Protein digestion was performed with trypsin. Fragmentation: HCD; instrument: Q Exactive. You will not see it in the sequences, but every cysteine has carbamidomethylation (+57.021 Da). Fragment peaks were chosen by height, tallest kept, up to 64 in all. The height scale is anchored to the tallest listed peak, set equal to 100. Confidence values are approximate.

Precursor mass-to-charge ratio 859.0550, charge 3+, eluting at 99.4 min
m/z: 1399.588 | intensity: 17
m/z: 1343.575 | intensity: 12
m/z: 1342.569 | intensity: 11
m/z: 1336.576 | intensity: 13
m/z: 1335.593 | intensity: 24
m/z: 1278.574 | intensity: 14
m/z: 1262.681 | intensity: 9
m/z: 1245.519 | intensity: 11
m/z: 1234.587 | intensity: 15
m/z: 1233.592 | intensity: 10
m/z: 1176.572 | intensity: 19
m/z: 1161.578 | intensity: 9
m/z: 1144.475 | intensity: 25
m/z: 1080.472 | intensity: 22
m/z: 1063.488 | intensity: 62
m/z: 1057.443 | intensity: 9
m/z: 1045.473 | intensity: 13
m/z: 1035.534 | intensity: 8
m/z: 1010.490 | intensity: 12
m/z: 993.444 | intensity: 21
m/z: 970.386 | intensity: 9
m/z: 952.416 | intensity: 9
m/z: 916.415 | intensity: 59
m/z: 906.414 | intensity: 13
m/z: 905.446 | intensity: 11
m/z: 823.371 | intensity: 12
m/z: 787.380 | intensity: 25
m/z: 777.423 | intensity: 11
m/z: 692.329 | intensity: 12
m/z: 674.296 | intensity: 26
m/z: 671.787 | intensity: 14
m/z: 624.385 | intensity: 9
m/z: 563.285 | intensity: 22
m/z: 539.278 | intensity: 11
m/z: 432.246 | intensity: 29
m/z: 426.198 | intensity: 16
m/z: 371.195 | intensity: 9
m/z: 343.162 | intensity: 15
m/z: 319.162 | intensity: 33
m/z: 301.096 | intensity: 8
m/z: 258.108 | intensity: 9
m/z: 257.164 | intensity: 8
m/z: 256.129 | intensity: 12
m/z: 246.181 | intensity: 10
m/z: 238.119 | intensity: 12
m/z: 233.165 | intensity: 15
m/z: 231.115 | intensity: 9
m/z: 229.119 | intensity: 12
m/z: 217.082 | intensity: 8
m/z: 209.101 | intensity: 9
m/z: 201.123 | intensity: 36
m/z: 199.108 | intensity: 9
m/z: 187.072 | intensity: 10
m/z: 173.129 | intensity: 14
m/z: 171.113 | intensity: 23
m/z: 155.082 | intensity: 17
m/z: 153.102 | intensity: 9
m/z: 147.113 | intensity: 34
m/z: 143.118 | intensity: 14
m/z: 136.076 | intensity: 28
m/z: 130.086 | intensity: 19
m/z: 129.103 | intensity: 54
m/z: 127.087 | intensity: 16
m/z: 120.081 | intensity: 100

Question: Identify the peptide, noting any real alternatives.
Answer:
1. KCEQAGIEFIGPTSSM(+15.99)MEMLGDK: 95%

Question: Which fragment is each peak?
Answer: {"147.113": "y1", "319.162": "y3", "432.246": "y4", "563.285": "y5", "692.329": "y6", "823.371": "y7", "1057.443": "y9", "1144.475": "y10", "1245.519": "y11", "1342.569": "y12", "671.787": "y12 2+", "1399.588": "y13", "674.296": "b6", "787.380": "b7", "916.415": "b8", "1063.488": "b9", "1176.572": "b10", "1233.592": "b11", "129.103": "y1-H2O", "130.086": "y1-NH3", "993.444": "y9-CH4SO", "1080.472": "y10-CH4SO", "1278.574": "y12-CH4SO", "1335.593": "y13-CH4SO", "1045.473": "b9-H2O", "127.087": "int(GP-CO)", "143.118": "int(GI-CO)", "155.082": "int(GP)", "171.113": "int(GI)", "199.108": "int(PT)", "238.119": "int(GPT-H2O)", "256.129": "int(GPT)", "258.108": "int(EQ)", "343.162": "int(GPTS)", "371.195": "int(AGIE)", "120.081": "F immonium", "1343.575": "y12 isotope"}

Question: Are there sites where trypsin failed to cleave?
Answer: Yes: after K1 (1 in all).

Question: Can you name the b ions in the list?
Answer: b6, b7, b8, b9, b10 and b11.

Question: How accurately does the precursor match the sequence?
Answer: Referenced to the computed m/z of 859.0564, the error is -1.6 ppm.

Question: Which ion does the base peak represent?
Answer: Peak m/z 120.081 -> F immonium: the immonium ion of phenylalanine.